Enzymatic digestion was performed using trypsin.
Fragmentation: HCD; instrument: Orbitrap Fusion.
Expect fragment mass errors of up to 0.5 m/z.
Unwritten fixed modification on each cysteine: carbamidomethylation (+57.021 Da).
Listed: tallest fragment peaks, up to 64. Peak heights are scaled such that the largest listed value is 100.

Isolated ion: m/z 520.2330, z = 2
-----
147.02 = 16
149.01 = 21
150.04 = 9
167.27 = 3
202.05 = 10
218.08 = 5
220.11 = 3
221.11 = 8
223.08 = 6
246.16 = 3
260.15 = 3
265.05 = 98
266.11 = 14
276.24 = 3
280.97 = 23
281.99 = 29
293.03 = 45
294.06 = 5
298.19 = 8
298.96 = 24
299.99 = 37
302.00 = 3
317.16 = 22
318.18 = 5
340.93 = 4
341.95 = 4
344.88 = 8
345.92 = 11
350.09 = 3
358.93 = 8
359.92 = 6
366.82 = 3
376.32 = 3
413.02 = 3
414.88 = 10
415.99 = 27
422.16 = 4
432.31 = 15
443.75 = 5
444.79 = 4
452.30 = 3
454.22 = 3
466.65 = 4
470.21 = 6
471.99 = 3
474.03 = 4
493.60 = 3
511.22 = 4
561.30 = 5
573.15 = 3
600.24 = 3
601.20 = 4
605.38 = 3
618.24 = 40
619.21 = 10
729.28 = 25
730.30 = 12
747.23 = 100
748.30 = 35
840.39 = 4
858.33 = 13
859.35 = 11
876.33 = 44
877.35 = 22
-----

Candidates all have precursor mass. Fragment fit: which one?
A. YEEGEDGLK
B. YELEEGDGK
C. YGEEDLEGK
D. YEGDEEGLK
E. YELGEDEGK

Answer: A
Count of matched b and y ions: 11 for A, 6 for B, 7 for C, 8 for D and 5 for E.

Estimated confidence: 99%
Peak assignments:
147.02,y1
260.15,y2
265.05,a2
293.03,b2
317.16,y3
422.16,b3
432.31,y4
511.22,p-H2O++
561.30,y5
600.24,y6-H2O
601.20,y6-NH3
618.24,y6
619.21,y6 13C
729.28,y7-H2O
747.23,y7
748.30,y7 13C
858.33,y8-H2O
876.33,y8
877.35,y8 13C